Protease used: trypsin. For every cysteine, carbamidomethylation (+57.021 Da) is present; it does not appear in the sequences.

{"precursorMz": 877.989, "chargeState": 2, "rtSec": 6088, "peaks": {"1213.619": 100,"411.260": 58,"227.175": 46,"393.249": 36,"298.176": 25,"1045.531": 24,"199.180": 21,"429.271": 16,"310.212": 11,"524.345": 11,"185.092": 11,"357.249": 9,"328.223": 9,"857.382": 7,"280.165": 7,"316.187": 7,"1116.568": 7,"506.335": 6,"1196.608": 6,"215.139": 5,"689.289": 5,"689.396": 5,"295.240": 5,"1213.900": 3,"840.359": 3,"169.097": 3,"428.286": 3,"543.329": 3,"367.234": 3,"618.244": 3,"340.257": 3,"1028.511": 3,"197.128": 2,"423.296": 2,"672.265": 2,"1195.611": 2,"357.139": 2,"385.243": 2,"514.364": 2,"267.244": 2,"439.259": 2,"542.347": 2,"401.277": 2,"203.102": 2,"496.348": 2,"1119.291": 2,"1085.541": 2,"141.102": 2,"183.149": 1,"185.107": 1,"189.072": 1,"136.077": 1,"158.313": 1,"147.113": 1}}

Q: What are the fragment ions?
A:
1213.619 y(12)
411.260 b(4)-H2O
227.175 b(2)
298.176 internal ITT-H2O
1045.531 y(10)
199.180 a(2)
429.271 b(4)
310.212 b(3)-H2O
524.345 b(5)-H2O
185.092 internal PS
357.249 y(3)
328.223 b(3)
316.187 internal ITT
1116.568 y(11)
215.139 internal IT
689.396 y(6)
169.097 internal PA
428.286 y(4)
1028.511 y(10)-NH3
197.128 internal IT-H2O
1195.611 y(12)-H2O
357.139 internal PSGD
401.277 a(4)
203.102 internal TT
141.102 internal PA-CO
147.113 y(1)

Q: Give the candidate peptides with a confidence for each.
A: IITTIPAPSGDFNAPLK [0.99]

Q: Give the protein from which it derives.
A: Elongation factor 4 (lepA, O25122, Helicobacter pylori), residues 181 to 197.

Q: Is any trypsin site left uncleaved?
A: None were missed.

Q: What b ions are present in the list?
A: b2, b3 and b4.

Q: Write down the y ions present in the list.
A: y1, y3, y4, y6, y10, y11 and y12.